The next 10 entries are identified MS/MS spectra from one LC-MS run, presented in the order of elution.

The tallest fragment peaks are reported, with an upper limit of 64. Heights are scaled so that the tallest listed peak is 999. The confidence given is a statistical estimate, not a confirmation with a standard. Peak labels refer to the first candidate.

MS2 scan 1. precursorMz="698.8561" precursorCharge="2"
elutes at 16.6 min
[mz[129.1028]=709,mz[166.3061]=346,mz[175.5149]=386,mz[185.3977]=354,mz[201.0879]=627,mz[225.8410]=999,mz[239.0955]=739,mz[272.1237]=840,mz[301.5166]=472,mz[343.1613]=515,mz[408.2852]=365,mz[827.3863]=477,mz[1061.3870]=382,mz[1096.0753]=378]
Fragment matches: 827.39 is y_7 | 201.09 is b_2 +AE | 272.12 is b_3 +A | 343.16 is b_4 +A | 129.10 is y_1-H2O
Peptide call: AEAAVKAEHDEVK
Confidence in the match: 90%

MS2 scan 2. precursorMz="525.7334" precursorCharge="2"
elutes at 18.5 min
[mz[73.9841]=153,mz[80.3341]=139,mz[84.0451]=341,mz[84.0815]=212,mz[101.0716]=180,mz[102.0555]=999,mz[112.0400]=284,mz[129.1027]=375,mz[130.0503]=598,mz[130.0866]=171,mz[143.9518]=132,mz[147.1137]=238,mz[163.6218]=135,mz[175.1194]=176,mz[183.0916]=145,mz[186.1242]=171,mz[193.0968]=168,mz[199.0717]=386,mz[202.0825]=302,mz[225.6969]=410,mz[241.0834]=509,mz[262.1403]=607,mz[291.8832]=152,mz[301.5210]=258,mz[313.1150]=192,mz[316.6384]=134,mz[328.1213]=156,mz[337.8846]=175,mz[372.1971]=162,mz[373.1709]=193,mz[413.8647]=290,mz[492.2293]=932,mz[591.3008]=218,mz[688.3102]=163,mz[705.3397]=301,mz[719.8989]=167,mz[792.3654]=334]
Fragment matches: 147.11 is y_1 +K | 262.14 is y_2 +D | 492.23 is y_4 +TE | 591.30 is y_5 +V | 705.34 is y_6 +N | 792.37 is y_7 +S | 130.05 is b_1 +(ac)-S | 129.10 is y_1-H2O | 130.09 is y_1-NH3 | 373.17 is y_3-H2O | 688.31 is y_6-NH3 | 241.08 is b_2-H2O | 102.06 is a_1 | 202.08 is int. SN | 84.05 is imm E-H2O | 84.08 is imm K-NH3
Peptide call: (ac)-SESNVTEDK
Confidence in the match: 99%

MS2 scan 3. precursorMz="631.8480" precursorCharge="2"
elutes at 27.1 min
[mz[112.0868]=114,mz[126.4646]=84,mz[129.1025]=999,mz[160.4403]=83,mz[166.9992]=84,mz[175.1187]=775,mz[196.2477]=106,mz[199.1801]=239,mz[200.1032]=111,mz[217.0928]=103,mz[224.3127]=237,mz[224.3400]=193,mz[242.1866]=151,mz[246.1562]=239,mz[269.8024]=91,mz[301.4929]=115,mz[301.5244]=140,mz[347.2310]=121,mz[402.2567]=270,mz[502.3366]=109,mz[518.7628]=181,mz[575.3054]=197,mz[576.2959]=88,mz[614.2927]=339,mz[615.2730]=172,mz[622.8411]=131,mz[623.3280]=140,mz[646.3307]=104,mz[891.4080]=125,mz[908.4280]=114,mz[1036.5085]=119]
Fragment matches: 175.12 is y_1 +R | 402.26 is y_3 +AR | 646.33 is y_5 +ED | 908.43 is y_7 +FD | 1036.51 is y_8 +K | 518.76 is y_8²⁺ | 575.31 is y_9²⁺ +L | 502.34 is b_4 | 891.41 is y_7-NH3 | 199.18 is a_2 | 622.84 is parent-H2O²⁺ | 623.33 is parent-NH3²⁺ | 242.19 is int. LK | 112.09 is imm R-NH3
Peptide call: ILKFDEDARR
Confidence in the match: 99%

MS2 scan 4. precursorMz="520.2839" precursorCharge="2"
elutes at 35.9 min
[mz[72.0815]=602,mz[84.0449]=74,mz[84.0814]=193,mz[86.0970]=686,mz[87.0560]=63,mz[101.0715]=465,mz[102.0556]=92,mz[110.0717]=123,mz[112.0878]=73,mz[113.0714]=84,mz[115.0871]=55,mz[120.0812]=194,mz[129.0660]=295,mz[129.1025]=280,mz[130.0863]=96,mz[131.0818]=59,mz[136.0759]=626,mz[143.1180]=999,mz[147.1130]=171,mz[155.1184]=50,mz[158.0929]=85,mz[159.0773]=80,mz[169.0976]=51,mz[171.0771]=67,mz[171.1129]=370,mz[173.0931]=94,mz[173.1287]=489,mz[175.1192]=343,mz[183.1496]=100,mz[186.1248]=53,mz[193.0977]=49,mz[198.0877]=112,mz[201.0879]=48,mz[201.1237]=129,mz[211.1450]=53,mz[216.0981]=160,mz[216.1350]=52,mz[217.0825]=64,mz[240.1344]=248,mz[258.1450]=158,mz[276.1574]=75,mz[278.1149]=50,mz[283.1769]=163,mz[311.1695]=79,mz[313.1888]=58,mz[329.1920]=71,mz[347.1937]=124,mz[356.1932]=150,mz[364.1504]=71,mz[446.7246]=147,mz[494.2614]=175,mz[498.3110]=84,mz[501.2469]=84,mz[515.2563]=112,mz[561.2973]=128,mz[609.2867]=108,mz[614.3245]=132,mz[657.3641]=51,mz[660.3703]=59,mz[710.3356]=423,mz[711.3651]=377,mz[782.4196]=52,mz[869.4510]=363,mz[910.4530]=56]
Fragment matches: 175.12 is y_1 +R | 501.25 is y_3 +YY | 614.32 is y_4 +L | 356.19 is y_5²⁺ +P | 782.42 is y_6 +A | 869.45 is y_7 +S | 171.11 is b_2 +AV | 258.15 is b_3 +S | 158.09 is y_1-NH3 | 240.13 is b_3-H2O | 311.17 is b_4-H2O | 143.12 is a_2 | 131.08 is int. SA-CO | 159.08 is int. SA | 169.10 is int. AP | 183.15 is int. PL-CO | 211.15 is int. PL | 72.08 is imm V | 86.10 is imm L/I | 112.09 is imm R-NH3 | 136.08 is imm Y
Peptide call: AVSAPLYYR
Confidence in the match: 99%
Looks chimeric with: GASLTDFAEK, charge 2, m/z 519.76; its peaks: 129.07 is b_2 | 147.11 is y_1 | 216.10 is b_3 | 276.16 is y_2 | 347.19 is y_3 | 494.26 is y_4 | 609.29 is y_5 | 710.34 is y_6 | 910.45 is y_8

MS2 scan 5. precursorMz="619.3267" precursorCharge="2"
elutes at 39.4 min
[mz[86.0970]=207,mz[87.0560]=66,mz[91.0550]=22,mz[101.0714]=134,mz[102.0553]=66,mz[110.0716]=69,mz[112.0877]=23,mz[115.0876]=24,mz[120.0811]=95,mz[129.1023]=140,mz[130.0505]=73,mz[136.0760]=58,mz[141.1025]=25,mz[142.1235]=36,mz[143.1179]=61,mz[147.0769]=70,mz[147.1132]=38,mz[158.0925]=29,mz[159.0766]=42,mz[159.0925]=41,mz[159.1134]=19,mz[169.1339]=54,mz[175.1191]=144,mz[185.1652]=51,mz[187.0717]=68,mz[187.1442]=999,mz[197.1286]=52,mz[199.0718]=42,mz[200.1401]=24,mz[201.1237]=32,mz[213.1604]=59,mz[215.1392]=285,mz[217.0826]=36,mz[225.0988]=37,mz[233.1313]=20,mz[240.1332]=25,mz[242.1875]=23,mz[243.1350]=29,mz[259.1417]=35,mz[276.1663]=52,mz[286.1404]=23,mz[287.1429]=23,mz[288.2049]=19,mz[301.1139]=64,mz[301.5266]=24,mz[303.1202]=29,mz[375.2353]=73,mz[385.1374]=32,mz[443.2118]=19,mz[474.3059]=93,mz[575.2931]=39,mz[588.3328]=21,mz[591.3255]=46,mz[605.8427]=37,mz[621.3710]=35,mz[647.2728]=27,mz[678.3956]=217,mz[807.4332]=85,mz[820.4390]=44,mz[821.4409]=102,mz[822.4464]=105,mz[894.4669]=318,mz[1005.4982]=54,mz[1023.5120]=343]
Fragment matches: 175.12 is y_1 +R | 276.17 is y_2 +T | 375.24 is y_3 +V | 474.31 is y_4 +V | 621.37 is y_5 +F | 678.40 is y_6 +G | 807.43 is y_7 +E | 894.47 is y_8 +S | 1023.51 is y_9 +E | 215.14 is b_2 +TL | 158.09 is y_1-NH3 | 259.14 is y_2-NH3 | 1005.50 is y_9-H2O | 197.13 is b_2-H2O | 187.14 is a_2 | 159.08 is int. EG-CO | 187.07 is int. EG | 199.07 is int. ES-H2O | 201.12 is int. VT | 217.08 is int. ES | 243.14 is int. LE | 86.10 is imm L/I | 102.06 is imm E | 112.09 is imm R-NH3 | 120.08 is imm F
Peptide call: TLESEGFVVTR
Confidence in the match: 99%

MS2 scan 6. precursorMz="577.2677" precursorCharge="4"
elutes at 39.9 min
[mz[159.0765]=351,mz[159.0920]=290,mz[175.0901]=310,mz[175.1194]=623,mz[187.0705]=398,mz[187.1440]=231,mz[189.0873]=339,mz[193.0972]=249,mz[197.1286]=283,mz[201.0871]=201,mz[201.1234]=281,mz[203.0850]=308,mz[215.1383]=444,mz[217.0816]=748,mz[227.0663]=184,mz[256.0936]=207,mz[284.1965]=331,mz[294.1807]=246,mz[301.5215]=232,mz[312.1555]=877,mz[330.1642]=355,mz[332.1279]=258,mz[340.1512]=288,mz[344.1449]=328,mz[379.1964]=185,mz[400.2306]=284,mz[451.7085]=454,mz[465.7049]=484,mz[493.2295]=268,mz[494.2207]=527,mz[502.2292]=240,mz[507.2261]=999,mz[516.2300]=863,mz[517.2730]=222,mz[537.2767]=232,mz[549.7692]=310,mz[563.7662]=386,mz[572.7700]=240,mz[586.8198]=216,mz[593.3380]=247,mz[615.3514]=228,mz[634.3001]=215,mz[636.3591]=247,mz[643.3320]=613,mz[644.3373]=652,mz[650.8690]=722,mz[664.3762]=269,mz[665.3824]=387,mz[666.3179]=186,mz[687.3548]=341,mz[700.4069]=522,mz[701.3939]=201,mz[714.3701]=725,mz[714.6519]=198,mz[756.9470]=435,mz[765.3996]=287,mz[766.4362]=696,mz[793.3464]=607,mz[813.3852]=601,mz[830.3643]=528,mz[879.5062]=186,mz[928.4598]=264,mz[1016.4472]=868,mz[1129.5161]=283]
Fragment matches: 217.08 is b_2 +TD | 502.23 is b_4 +RE | 793.35 is b_7 +GSF | 465.70 is b_8²⁺ +H | 516.23 is b_9²⁺ +T | 572.77 is b_10²⁺ +L | 507.23 is b_9-H2O²⁺ | 563.77 is b_10-H2O²⁺ | 189.09 is a_2 | 312.16 is int. TEV-H2O | 330.16 is int. TEV | 344.14 is int. EVD | 159.09 is imm W
Peptide call: TDREGSFHTLWGGDRTEVDAG
Confidence in the match: 90%

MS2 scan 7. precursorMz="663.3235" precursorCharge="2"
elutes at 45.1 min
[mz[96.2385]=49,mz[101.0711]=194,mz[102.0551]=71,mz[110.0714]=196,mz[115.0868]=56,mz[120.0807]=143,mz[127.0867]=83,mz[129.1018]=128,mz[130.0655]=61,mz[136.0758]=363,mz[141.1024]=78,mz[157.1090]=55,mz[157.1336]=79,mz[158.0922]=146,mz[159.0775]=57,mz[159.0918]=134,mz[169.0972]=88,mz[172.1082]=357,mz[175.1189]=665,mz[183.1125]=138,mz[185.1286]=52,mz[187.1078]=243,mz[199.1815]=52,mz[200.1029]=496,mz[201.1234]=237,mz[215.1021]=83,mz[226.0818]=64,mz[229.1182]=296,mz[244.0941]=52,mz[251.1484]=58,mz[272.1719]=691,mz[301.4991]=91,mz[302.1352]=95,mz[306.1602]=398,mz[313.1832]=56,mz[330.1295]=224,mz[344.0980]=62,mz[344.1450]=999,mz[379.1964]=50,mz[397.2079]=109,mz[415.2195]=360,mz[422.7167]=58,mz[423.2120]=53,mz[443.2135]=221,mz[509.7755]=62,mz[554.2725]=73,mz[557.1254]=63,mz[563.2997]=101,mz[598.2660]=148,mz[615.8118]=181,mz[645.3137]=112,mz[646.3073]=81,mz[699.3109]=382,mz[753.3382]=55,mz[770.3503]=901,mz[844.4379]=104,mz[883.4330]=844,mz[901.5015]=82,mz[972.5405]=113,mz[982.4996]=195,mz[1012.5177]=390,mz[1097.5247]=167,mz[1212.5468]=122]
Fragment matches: 175.12 is y_1 +R | 306.16 is y_2 +M | 598.27 is y_4 +YE | 699.31 is y_5 +T | 770.35 is y_6 +A | 883.43 is y_7 +I | 982.50 is y_8 +V | 1097.52 is y_9 +D | 1212.55 is y_10 +D | 229.12 is b_2 +ID | 344.15 is b_3 +D | 443.21 is b_4 +V | 157.11 is y_1-H2O | 158.09 is y_1-NH3 | 201.12 is a_2 | 415.22 is a_4 | 157.13 is int. IA-CO | 185.13 is int. IA | 187.11 is int. DV-CO | 215.10 is int. DV | 330.13 is int. DDV | 102.06 is imm E | 136.08 is imm Y
Peptide call: IDDVIATYEMR
Confidence in the match: 99%

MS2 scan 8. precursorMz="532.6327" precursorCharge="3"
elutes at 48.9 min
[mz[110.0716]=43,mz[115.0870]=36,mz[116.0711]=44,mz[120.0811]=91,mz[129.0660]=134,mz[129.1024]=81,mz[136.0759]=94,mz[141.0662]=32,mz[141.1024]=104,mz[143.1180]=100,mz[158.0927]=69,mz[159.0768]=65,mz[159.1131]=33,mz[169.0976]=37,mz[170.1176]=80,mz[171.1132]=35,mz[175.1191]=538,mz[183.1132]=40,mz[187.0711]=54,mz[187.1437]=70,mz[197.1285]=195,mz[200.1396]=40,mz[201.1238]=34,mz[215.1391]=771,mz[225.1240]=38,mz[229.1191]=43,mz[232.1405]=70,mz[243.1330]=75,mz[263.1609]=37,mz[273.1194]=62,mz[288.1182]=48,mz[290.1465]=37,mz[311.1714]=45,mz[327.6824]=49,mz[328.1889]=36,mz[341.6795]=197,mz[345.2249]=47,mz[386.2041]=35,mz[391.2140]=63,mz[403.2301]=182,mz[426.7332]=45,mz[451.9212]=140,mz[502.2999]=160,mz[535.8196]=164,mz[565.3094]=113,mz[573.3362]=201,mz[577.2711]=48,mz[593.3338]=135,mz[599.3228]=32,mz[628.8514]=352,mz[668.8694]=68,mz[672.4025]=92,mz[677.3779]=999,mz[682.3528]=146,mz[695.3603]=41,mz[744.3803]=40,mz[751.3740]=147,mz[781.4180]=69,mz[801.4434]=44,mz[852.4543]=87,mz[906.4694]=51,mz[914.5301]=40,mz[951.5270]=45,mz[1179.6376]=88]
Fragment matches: 175.12 is y_1 +R | 290.15 is y_2 +D | 403.23 is y_3 +L | 502.30 is y_4 +V | 573.34 is y_5 +A | 672.40 is y_6 +V | 801.44 is y_7 +E | 914.53 is y_8 +L | 535.82 is y_9²⁺ +R | 593.33 is y_10²⁺ +D | 628.85 is y_11²⁺ +A | 677.38 is y_12²⁺ +P | 451.92 is y_12³⁺ | 243.13 is b_2 +EI | 682.35 is b_6 | 341.68 is b_6²⁺ | 158.09 is y_1-NH3 | 273.12 is y_2-NH3 | 386.20 is y_3-NH3 | 328.19 is y_6-NH3²⁺ | 668.87 is y_12-NH3²⁺ | 225.12 is b_2-H2O | 906.47 is b_8-H2O | 215.14 is a_2 | 141.10 is int. PA-CO | 143.12 is int. VA-CO | 169.10 is int. PA | 171.11 is int. VA | 187.07 is int. AD | 201.12 is int. EV-CO | 229.12 is int. EV
Peptide call: EIPADRLEVAVLDR
Confidence in the match: 99%
Looks chimeric with: TGEVLSVGVGEGYLGR, charge 3, m/z 531.62; its peaks: 159.08 is b_2 | 232.14 is y_2 | 288.12 is b_3 | 345.22 is y_3 | 565.31 is y_5 | 751.37 is y_7

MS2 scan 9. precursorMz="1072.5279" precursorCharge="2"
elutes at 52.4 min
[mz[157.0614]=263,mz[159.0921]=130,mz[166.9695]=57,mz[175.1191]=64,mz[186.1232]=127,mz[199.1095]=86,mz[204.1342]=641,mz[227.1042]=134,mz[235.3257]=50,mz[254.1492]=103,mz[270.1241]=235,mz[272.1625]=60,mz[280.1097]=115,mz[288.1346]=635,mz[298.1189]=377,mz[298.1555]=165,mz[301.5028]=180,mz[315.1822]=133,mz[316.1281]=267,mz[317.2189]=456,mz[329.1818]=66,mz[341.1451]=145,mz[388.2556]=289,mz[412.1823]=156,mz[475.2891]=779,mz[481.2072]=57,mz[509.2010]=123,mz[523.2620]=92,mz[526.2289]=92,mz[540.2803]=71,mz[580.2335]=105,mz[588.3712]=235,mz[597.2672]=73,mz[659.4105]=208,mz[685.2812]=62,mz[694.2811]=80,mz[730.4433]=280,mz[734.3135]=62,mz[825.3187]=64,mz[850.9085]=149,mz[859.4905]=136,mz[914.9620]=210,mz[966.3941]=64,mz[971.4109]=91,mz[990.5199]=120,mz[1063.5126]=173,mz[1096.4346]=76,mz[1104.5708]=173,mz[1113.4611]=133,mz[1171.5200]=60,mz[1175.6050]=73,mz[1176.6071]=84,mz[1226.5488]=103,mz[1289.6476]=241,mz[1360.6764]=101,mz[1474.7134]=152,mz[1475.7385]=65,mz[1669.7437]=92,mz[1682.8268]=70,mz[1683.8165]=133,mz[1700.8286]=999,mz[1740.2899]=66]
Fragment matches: 204.13 is y_2 +GK | 317.22 is y_3 +L | 388.26 is y_4 +A | 475.29 is y_5 +S | 588.37 is y_6 +I | 659.41 is y_7 +A | 730.44 is y_8 +A | 859.49 is y_9 +E | 990.52 is y_10 +M | 1104.57 is y_11 +N | 1175.61 is y_12 +A | 1289.65 is y_13 +N | 1360.68 is y_14 +A | 1474.71 is y_15 +N | 1700.83 is y_17 +PE | 850.91 is y_17²⁺ | 914.96 is y_18²⁺ +K | 316.13 is b_2 +EW | 1669.74 is b_15 | 186.12 is y_2-H2O | 1682.83 is y_17-H2O | 1683.82 is y_17-NH3 | 298.12 is b_2-H2O | 523.26 is b_4-H2O | 734.31 is b_13-H2O²⁺ | 288.13 is a_2 | 1063.51 is parent-H2O²⁺ | 227.10 is int. PE | 315.18 is int. WK | 329.18 is int. SALG | 341.15 is int. PEN | 412.18 is int. PENA | 159.09 is imm W | 1176.61 is y_12 iso1
Peptide call: EWKPENANANMEAAISALGK
Confidence in the match: 99%

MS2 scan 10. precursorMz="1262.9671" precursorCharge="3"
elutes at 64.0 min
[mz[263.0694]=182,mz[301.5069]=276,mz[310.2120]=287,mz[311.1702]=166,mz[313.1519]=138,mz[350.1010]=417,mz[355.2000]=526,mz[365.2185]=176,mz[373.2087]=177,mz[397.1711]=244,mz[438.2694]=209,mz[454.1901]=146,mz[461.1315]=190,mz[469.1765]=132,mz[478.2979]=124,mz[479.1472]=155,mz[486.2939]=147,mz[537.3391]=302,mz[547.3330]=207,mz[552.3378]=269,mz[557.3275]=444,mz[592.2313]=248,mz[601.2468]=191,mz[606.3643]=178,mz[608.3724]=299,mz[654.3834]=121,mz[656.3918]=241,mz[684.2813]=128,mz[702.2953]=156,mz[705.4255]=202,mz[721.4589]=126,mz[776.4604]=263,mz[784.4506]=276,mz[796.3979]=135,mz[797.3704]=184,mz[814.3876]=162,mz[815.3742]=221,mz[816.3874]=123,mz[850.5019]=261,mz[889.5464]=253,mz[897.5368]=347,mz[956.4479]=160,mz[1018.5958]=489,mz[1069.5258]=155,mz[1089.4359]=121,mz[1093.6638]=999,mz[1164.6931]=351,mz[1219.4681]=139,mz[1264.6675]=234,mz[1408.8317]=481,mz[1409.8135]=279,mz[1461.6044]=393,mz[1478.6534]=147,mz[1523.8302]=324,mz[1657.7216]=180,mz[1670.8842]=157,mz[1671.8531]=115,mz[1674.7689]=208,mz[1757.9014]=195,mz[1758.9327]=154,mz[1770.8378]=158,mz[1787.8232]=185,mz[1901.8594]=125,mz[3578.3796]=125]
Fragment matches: 373.21 is y_3 +EPK | 486.29 is y_4 +I | 557.33 is y_5 +A | 656.39 is y_6 +V | 784.45 is y_7 +Q | 897.54 is y_8 +I | 1093.66 is y_10 +PV | 547.33 is y_10²⁺ | 1164.69 is y_11 +A | 1408.83 is y_13 +FP | 1523.83 is y_14 +D | 1670.88 is y_15 +M(ox) | 1757.90 is y_16 +S | 1478.65 is b_13 | 1674.77 is b_15 +PV | 1787.82 is b_16 +I | 355.20 is y_3-H2O | 313.15 is b_3-H2O | 601.25 is b_6-NH3 | 702.30 is b_7-NH3 | 814.39 is b_8-H2O | 815.37 is b_8-NH3 | 1089.44 is b_10-H2O | 1219.47 is b_11-NH3 | 1461.60 is b_13-NH3 | 1657.72 is b_15-NH3 | 1770.84 is b_16-NH3 | 263.07 is int. M(ox)D | 310.21 is int. PVI | 311.17 is int. NPV | 350.10 is int. SM(ox)D | 365.22 is int. PAPV | 438.27 is int. PVIQ | 478.30 is int. PAPVI | 537.34 is int. PVIQV | 552.34 is int. PVILE | 608.37 is int. PVIQVA
Peptide call: QTTTGETLC(cam)DEKNPVILESM(ox)DFPAPVIQVAIEPK
Confidence in the match: 85%
Alternative assignments: something else [15%]

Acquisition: The sample comes from Streptomyces peucetius subsp. caesius. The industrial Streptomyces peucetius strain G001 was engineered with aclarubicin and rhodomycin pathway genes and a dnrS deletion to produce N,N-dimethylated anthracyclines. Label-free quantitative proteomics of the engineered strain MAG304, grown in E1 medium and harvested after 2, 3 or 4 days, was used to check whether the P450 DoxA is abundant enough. Protease: trypsin. These are HCD spectra acquired on Q Exactive HF.